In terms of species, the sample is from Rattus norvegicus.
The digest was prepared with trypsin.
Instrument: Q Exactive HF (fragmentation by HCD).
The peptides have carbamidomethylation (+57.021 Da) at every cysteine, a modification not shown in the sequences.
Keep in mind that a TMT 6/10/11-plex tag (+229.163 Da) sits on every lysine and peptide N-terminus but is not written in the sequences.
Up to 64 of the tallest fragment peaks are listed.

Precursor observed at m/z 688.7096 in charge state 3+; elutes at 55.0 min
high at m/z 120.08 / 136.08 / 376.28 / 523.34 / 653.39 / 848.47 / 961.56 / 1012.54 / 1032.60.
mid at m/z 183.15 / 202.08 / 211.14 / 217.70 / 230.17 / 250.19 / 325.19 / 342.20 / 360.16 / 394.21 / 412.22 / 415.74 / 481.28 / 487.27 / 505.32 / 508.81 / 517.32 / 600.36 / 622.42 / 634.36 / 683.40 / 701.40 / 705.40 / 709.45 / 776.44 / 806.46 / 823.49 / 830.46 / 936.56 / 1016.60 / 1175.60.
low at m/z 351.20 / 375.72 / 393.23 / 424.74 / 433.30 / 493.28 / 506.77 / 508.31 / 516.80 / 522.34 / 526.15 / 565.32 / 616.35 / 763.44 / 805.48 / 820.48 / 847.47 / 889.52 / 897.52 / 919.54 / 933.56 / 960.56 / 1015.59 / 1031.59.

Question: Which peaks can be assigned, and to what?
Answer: y1 (376.28); y2 (505.32); y3 (634.36); y4 (705.40); y5 (776.44); y6 (889.52); b1 (393.23); b3 (653.39); b6 (1012.54); b7 (1175.60); y3-H2O (616.35); int(PFD) (360.16); immonium F (120.08); immonium Y (136.08); cleaved tag (230.17)

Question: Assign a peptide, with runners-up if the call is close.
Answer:
  YLFPFDYLAAEEK - confident
Probable co-eluting peptide: EQLTFLAPLNSVFK, 3+, precursor 689.08. Ions: y2 (523.34); b3 (600.36); y3 (622.42); b4 (701.40); y4 (709.45); y5 (823.49); b5 (848.47); b6 (961.56); b7 (1032.60)